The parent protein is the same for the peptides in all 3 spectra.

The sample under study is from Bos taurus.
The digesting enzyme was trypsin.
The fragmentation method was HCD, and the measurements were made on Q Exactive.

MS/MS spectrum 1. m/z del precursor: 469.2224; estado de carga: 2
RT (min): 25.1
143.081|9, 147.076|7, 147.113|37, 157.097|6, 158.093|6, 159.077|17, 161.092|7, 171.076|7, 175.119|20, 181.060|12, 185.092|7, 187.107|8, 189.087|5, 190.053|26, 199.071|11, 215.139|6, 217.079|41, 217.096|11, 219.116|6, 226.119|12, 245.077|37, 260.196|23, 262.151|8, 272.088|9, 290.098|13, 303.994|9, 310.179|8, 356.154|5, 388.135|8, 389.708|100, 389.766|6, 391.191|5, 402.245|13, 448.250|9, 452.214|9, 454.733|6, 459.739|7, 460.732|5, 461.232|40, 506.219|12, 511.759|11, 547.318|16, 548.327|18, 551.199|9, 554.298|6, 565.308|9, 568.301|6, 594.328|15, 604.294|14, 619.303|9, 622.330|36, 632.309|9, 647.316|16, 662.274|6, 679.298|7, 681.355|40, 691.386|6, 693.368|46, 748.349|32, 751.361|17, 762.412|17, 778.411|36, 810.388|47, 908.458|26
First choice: DEAGYINR
Estimated probability: 0.99
Matched peaks:
mz,ion
158.093,y1-NH3
175.119,y1
217.079,a2
245.077,b2
402.245,y3
565.308,y4
622.330,y5
693.368,y6

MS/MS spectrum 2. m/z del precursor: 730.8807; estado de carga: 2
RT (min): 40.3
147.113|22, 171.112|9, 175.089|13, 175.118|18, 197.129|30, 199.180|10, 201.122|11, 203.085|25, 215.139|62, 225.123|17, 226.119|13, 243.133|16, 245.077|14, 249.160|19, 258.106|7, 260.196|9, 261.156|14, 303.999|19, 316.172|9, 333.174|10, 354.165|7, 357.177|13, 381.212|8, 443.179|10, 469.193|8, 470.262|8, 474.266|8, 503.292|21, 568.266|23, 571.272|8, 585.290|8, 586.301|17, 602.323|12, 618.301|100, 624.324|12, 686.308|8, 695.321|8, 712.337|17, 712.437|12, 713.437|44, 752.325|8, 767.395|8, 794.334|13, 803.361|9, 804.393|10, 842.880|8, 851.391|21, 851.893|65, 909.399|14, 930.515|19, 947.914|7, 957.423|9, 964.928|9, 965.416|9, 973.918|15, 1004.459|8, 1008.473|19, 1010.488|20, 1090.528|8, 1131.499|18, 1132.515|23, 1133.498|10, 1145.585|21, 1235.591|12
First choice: AMISQSQIQNVNK
Estimated probability: 0.99
Matched peaks:
mz,ion
147.113,y1
175.089,a2
203.085,b2
261.156,y2
316.172,b3
474.266,y4
585.290,y5-NH3
602.323,y5
618.301,b6
930.515,y8
1145.585,y10

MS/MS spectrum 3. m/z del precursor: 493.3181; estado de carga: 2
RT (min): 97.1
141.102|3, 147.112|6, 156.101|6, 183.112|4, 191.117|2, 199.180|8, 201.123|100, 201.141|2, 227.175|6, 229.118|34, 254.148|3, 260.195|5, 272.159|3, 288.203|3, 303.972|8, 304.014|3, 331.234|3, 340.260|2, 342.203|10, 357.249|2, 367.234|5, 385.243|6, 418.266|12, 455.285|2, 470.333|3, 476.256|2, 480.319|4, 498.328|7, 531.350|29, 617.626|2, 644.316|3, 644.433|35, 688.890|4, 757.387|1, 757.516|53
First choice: DILILSALK
Estimated probability: 0.99
Matched peaks:
mz,ion
147.112,y1
199.180,internal IL-CO
201.123,a2
227.175,internal IL
229.118,b2
254.148,internal LSA-H2O
260.195,y2
272.159,internal LSA
331.234,y3
340.260,internal ILI
342.203,b3
385.243,internal ILSA
418.266,y4
455.285,b4
531.350,y5
644.433,y6
757.516,y7

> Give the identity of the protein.
Interferon-induced protein 44-like (IFI44L, E1BF69).

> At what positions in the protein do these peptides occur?
DEAGYINR (165-172), AMISQSQIQNVNK (379-391), DILILSALK (417-425).

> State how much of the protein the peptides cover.
Of 441 residues, they cover 30 (7%).